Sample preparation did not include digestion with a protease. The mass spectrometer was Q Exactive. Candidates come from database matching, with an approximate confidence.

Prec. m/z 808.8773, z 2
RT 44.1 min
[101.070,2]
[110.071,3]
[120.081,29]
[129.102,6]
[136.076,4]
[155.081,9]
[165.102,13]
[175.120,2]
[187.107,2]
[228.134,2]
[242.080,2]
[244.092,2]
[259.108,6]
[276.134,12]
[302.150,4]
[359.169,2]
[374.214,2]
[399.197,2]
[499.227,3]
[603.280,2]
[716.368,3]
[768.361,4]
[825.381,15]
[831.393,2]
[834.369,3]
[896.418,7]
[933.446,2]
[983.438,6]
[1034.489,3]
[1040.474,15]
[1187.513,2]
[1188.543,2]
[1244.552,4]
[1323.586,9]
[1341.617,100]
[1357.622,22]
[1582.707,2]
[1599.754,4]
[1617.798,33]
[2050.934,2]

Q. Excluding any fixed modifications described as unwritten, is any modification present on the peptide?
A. No modifications to list.

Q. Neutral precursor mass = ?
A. In daltons, 1615.740, from (m/z − 1.00728) × 2.

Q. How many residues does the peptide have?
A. 16 residues in total.

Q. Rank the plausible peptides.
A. FQPGFGSAGGSNTFSR
Confidence: confident

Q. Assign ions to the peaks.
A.
| m/z | ion |
|---|---|
| 1341.617 | y14 |
| 120.081 | F immonium |
| 1040.474 | y11 |
| 825.381 | y8 |
| 276.134 | b2 |
| 155.081 | internal-PG |
| 896.418 | y9 |
| 259.108 | b2-NH3 |
| 302.150 | internal-PGF |
| 1244.552 | y13 |
| 768.361 | y7 |
| 359.169 | internal-PGFG |
| 101.070 | Q immonium |
| 175.120 | y1 |